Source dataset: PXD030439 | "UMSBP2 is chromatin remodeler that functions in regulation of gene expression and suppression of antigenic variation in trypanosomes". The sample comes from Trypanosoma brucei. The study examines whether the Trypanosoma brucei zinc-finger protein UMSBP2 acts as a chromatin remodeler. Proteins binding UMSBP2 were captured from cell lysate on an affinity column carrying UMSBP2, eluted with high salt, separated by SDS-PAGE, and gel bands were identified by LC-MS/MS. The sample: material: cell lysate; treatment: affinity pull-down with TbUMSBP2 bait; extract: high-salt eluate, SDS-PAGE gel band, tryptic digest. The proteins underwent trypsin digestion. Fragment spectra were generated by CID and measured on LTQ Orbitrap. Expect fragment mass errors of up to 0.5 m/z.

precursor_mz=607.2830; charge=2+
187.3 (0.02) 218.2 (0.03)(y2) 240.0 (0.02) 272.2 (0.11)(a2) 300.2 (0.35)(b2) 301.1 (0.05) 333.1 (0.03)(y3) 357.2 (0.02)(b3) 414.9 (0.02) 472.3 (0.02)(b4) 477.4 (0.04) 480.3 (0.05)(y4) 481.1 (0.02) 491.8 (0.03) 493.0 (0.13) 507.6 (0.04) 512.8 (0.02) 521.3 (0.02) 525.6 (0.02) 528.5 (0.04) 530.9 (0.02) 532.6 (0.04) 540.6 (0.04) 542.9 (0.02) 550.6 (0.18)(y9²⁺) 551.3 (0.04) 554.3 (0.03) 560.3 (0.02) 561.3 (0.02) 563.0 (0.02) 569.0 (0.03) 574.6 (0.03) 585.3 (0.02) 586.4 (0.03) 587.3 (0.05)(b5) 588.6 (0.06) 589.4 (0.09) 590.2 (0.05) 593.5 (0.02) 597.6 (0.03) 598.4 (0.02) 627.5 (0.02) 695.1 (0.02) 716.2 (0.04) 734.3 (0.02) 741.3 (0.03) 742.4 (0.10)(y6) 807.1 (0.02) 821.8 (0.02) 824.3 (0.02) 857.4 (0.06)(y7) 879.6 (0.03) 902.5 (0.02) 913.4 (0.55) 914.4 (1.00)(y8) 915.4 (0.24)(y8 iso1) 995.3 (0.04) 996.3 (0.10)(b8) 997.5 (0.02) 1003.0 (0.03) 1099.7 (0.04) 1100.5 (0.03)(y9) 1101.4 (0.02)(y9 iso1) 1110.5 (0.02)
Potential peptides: {"LWGDN[Deamidated]FFDAK": "very high, 99%"}
Modifications: deamidation on N5; Chemical formula: C58H76N12O17; Error: +5.2 ppm; Bonds covered: 8 of 9; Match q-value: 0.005; Protein match: Elongation factor 2 (Tb10.70.2650, Q38BE4); Location: 242-251; Neutral mass: 1212.551 Da